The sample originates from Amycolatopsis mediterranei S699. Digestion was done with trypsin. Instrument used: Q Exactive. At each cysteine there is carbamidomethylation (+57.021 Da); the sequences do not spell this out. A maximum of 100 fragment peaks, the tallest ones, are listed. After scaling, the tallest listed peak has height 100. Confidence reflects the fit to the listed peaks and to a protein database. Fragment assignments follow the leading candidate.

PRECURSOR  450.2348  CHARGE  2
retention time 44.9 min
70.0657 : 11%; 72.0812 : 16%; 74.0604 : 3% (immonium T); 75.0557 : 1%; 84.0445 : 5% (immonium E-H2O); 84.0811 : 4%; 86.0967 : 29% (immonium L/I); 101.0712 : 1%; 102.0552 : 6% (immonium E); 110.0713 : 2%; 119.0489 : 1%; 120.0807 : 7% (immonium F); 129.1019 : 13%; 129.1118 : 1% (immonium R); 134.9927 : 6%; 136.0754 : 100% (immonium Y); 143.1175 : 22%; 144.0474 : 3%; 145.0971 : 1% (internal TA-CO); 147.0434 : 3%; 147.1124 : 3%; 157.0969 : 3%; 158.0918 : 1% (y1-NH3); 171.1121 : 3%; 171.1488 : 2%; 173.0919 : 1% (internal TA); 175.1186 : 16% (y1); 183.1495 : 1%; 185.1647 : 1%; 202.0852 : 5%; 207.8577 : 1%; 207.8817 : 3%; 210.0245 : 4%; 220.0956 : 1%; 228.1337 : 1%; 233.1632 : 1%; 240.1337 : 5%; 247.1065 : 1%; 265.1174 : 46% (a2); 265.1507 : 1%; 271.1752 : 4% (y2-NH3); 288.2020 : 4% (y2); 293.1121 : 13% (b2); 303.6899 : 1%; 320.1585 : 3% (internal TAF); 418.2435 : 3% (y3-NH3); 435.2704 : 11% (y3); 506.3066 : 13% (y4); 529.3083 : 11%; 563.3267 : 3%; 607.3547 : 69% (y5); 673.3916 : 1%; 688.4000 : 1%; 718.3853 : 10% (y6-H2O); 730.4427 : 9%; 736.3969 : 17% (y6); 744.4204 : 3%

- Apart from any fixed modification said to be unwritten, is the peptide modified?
  No modification to report.

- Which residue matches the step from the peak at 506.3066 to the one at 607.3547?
  Delta = 101.0481; match: threonine (T) (residue mass 101.0477).

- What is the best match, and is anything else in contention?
  YETAFLR
Reliability: almost certain, 99%
Other candidates: nothing close

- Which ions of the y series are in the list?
  y1, y2, y3, y4, y5 and y6.

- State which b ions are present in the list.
  b2.